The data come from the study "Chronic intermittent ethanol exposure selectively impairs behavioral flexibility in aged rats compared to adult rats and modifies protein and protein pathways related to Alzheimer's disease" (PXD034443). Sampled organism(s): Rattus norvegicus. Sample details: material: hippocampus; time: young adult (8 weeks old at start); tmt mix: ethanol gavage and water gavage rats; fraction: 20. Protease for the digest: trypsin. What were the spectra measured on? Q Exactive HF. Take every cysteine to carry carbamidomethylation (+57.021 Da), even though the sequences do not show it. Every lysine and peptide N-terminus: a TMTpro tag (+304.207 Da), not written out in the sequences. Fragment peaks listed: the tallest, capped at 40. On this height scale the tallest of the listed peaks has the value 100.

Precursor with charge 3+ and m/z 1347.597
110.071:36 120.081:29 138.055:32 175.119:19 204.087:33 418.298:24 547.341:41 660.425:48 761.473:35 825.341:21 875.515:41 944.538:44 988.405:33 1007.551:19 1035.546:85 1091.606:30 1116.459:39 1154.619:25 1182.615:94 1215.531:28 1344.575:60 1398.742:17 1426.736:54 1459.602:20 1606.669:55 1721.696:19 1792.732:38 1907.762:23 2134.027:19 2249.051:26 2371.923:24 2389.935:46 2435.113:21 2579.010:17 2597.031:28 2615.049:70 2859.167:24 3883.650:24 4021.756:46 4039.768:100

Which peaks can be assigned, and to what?
175.119 = y1 | 825.341 = y6 | 988.405 = y7 | 1116.459 = y8 | 1215.531 = y9 | 1344.575 = y10 | 1459.602 = y11 | 1606.669 = y12 | 1721.696 = y13 | 1792.732 = y14 | 1907.762 = y15 | 2389.935 = y19 | 2615.049 = y21 | 2859.167 = y23 | 418.298 = b1 | 547.341 = b2 | 660.425 = b3 | 761.473 = b4 | 875.515 = b5 | 1035.546 = b6 | 1182.615 = b7 | 1426.736 = b9 | 2134.027 = b15 | 2249.051 = b16 | 2435.113 = b18 | 2371.923 = y19-H2O | 2597.031 = y21-H2O | 1007.551 = a6 | 1154.619 = a7 | 1398.742 = a9 | 110.071 = imm. H | 120.081 = imm. F

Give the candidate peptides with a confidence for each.
LEITNCFPFPQHTEDDADFDEVQYQMEMMR, probability 99%

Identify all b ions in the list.
b1, b2, b3, b4, b5, b6, b7, b9, b15, b16 and b18.

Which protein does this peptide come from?
Eukaryotic translation initiation factor 3 subunit H (Eif3h, Q6P9U8), residues 76 to 105 (other genes whose proteins hold it: 1).

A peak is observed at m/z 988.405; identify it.
The ion y7 accounts for m/z 988.405: the last 7 residues (YQMEMMR), charge 1+.